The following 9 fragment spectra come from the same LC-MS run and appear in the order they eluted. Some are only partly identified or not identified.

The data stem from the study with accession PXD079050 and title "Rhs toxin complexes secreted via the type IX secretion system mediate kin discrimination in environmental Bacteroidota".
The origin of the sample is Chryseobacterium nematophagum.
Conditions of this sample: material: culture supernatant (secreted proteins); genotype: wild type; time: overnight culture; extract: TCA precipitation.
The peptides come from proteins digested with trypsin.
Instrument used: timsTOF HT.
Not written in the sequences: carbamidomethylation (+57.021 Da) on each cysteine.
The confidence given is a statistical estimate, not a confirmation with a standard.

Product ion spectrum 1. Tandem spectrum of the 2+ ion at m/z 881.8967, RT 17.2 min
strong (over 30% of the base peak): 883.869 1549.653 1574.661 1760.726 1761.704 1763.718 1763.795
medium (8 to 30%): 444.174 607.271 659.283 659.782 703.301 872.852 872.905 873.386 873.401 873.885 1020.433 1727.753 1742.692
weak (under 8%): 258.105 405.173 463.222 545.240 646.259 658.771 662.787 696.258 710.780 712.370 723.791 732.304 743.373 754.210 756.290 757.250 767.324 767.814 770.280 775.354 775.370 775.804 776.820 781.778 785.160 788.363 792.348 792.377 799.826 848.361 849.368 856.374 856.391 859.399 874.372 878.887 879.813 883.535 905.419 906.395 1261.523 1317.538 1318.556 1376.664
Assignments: 405.17 y3, 607.27 y5, 703.30 y6-H2O, 723.79 y14-NH3++, 732.30 y14++, 743.37 b8, 767.32 y15-NH3++, 792.35 y7, 872.91 parent-H2O++, 873.39 parent-NH3++, 873.89 parent-NH3++ 13C, 906.40 y8, 1020.43 y9
Interpretation: IVSSNGGQNNANTTN[+0.9840]DR (likely); IVSSNGGQNNANTTNDR[+0.9840] (long shot)

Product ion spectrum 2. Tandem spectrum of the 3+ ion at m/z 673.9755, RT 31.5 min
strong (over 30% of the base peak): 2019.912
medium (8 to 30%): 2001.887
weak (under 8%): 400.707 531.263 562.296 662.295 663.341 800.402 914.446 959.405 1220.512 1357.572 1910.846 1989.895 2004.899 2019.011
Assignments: 400.71 y7++, 531.26 y9++, 562.30 y5, 663.34 y6, 800.40 y7, 914.45 y8, 959.41 b8, 1220.51 b10, 1357.57 b11, 2019.91 parent
Interpretation: HS[-18.0106]YNVFNDFNHTSQATR (long shot); HSYNVFND[-18.0106]FNHTSQATR (long shot)

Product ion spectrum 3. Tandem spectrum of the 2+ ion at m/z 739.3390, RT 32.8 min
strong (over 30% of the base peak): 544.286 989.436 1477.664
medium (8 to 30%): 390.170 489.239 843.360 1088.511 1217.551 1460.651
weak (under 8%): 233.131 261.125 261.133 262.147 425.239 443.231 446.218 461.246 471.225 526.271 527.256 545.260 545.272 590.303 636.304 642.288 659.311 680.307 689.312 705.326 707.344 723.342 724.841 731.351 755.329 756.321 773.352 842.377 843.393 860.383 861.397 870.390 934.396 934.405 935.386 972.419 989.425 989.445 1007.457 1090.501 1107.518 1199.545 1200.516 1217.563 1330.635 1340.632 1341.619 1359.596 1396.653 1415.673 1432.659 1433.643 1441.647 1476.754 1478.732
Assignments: 233.13 a2, 261.13 b2, 262.15 y2, 390.17 b3, 425.24 b4-CH4SO, 471.23 b4-H2O, 489.24 b4, 526.27 y5-H2O, 527.26 y5-NH3, 544.29 y5, 636.30 b5, 642.29 y6-NH3, 659.31 y6, 705.33 b6, 707.34 parent-CH4SO++, 756.32 y7-NH3, 773.35 y7, 842.38 y8, 934.40 b8, 972.42 y9-NH3, 989.45 y9, 1088.51 y10, 1199.55 y11-H2O, 1200.52 y11-NH3, 1217.55 y11, 1330.64 y12, 1477.66 parent
Interpretation: M[+15.9949]IEVFS[-18.0106]NDPANSR (likely)

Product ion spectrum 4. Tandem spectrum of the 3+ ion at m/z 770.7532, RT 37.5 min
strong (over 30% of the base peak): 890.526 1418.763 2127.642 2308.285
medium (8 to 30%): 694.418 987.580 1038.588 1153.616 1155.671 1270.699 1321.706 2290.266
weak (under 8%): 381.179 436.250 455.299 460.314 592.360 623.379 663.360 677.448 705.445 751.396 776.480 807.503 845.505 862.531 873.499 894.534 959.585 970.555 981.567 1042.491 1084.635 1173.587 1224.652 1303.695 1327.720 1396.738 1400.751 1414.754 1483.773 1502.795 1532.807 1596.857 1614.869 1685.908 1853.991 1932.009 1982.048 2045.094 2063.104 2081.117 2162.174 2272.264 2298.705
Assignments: 381.18 internal AN[+0.9840]PP, 455.30 b4, 460.31 y4, 592.36 b5, 623.38 y5, 677.45 a6, 694.42 y6, 705.45 b6, 776.48 b7, 807.50 y7, 873.50 b8-H2O, 894.53 y8, 970.56 b9-H2O, 981.57 y9, 1038.59 y10, 1153.62 y11, 1224.65 y12, 1303.70 y13-H2O, 1321.71 y13, 1400.75 y14-H2O, 1418.76 y14
Interpretation: VKVQHIAN[+0.9840]PPADGSSIAYTLVK selected as M+1 (very likely)

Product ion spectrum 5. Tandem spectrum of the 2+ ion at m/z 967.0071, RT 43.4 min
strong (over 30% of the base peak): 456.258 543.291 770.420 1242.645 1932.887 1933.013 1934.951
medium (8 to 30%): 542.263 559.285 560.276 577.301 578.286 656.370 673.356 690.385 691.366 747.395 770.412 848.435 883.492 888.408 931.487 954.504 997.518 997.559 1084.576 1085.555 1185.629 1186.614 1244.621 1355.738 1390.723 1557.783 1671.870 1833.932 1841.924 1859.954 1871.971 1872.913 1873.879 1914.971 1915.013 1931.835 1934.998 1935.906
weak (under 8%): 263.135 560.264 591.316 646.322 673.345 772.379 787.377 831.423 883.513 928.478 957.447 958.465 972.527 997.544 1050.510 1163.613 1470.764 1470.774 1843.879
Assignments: 263.14 b2, 456.26 y4, 543.29 y5, 560.28 b5-H2O, 578.29 b5, 656.37 y6, 673.36 b6-H2O, 691.37 b6, 770.41 y7, 831.42 b8-H2O, 883.49 y8, 997.54 y9, 1050.51 b10, 1084.58 y10, 1163.61 b11, 1185.63 y11, 1242.65 y12, 1355.74 y13, 1390.72 b13, 1470.76 y14, 1557.78 y15, 1833.93 y17, 1933.01 parent
Interpretation: VYISN[+0.9840]IGTSNINISPSPR (near certain)
Precursor error: +2.3 ppm; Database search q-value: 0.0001

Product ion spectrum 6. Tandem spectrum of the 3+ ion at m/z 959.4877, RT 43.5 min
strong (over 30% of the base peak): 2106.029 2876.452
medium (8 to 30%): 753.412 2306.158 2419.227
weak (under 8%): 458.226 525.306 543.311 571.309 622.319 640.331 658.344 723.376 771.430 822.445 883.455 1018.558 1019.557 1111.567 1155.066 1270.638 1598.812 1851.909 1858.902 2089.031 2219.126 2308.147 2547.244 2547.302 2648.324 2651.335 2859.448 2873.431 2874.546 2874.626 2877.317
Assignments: 458.23 b4, 571.31 b5, 640.33 b6-H2O, 658.34 b6, 723.38 y7, 753.41 b7-H2O, 771.43 b7, 822.45 y8, 883.46 y26+++, 1018.56 y10, 1019.56 y10 13C, 1270.64 y12, 1598.81 y16, 1858.90 b18, 2089.03 y21-NH3, 2106.03 y21, 2219.13 y22, 2306.16 y23, 2308.15 b23, 2419.23 y24, 2547.30 y25, 2648.32 y26, 2876.45 parent
Interpretation: N[+0.9840]ITQISIPGTHDSGALHDPVVGPSYTAK (toss-up); NITQ[+0.9840]ISIPGTHDSGALHDPVVGPSYTAK (long shot)

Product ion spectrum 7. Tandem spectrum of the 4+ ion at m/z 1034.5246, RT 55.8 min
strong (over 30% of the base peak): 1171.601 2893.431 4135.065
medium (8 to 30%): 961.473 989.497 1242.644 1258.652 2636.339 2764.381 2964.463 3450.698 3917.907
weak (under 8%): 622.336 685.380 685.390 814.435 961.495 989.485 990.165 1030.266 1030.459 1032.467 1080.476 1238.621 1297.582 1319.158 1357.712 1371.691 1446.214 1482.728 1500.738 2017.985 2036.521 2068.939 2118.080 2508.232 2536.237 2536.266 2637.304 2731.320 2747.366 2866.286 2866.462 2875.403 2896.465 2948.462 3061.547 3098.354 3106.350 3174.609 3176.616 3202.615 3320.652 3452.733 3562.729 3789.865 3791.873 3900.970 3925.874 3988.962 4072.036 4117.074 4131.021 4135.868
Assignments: 685.39 y6, 814.44 y7, 961.47 y8, 1030.27 parent-NH3++++, 1171.60 y10, 1242.64 y11, 1371.69 y12, 1482.73 b26++, 1500.74 y13, 2017.99 b18, 2118.08 y18, 2536.27 b22, 2747.37 b24-NH3, 2764.38 b24, 2875.40 b25-H2O, 2893.43 b25, 2964.46 b26, 3061.55 b27, 3174.61 b28, 3202.62 y28, 3450.70 b30, 3789.87 b33, 3900.97 y34, 3917.91 b34, 3988.96 b35, 4135.07 parent
Interpretation: FSDNENLIIKFPDAEGNIKNYIVQ[+0.9840]EAPIM[+15.9949]EPELQAK (likely); FSDNENLIIKFPDAEGNIKN[+0.9840]YIVQEAPIM[+15.9949]EPELQAK (long shot)

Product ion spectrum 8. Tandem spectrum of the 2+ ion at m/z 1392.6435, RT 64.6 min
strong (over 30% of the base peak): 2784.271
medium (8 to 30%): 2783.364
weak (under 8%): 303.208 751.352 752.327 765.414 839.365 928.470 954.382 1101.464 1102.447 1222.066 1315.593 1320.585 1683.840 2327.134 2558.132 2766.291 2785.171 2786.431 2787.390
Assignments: 303.21 y3, 752.33 b7, 765.41 y7, 839.37 b8, 928.47 y8, 954.38 b9, 1101.46 b10, 1683.84 y15, 2327.13 y20, 2784.27 parent
Interpretation: GVADDFFSDFPQ[+0.9840]SSNQLYGYLEGVK (long shot); GVADDFFSDFPQSSNQ[+0.9840]LYGYLEGVK (long shot); GVADDFFSDFPQSSN[+0.9840]QLYGYLEGVK (long shot)

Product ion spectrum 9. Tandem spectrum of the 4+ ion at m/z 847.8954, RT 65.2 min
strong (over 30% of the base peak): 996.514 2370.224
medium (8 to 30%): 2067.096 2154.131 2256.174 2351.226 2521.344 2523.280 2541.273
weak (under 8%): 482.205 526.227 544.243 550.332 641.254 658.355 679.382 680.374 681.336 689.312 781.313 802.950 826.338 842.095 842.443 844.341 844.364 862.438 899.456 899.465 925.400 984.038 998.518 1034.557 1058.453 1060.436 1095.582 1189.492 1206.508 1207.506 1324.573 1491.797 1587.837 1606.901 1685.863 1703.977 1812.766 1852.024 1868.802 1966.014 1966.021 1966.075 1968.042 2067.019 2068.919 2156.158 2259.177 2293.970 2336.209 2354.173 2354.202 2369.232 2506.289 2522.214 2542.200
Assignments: 482.21 internal GFNY, 526.23 b5-H2O, 544.24 b5, 550.33 y4, 641.25 b6-NH3, 679.38 y5, 826.34 b7-H2O, 842.44 y6, 844.36 b7, 899.47 y7, 996.51 y8, 1060.44 b9, 1095.58 y9, 1189.49 b10-H2O, 1207.51 b10, 1812.77 b15, 2293.97 b19
Interpretation: ETQNANWTN[+0.9840]FYSNIQGFNYVPGYEYVLR (likely); ETQNAN[+0.9840]WTNFYSNIQGFNYVPGYEYVLR (long shot)